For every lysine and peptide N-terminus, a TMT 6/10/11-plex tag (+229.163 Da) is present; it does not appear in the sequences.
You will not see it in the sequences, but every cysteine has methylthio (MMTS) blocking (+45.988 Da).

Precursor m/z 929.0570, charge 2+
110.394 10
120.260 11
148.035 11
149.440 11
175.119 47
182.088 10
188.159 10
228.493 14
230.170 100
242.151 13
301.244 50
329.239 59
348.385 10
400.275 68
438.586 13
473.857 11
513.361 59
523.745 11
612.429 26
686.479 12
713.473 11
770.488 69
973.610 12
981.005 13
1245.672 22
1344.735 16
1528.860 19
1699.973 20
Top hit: VAIVTASTDGIGLAIAR
Match confidence: strong
Formula: C79[13C]4H146N21[15N]O25; Calculated mass: 1856.0934 Da; Precursor mass error: +3.3 ppm; Matched intensity: 76%; Neutral mass: 1856.099 Da
Annotation: 175.119 [y1]; 230.170 [cleaved tag]; 242.151 [int(GLA)]; 301.244 [a1]; 329.239 [b1]; 400.275 [b2]; 513.361 [b3]; 612.429 [b4]; 713.473 [b5]; 770.488 [y8]; 1245.672 [y13]; 1344.735 [y14]; 1528.860 [y16]

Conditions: This one is from Oryctolagus cuniculus. The sample: strain: New Zealand White; material: left ventricular myocardium; tmt channels: daunorubicin-treated and saline control, 3 animals each. Proteins were digested with trypsin. Instrument: Q Exactive; fragmentation: HCD.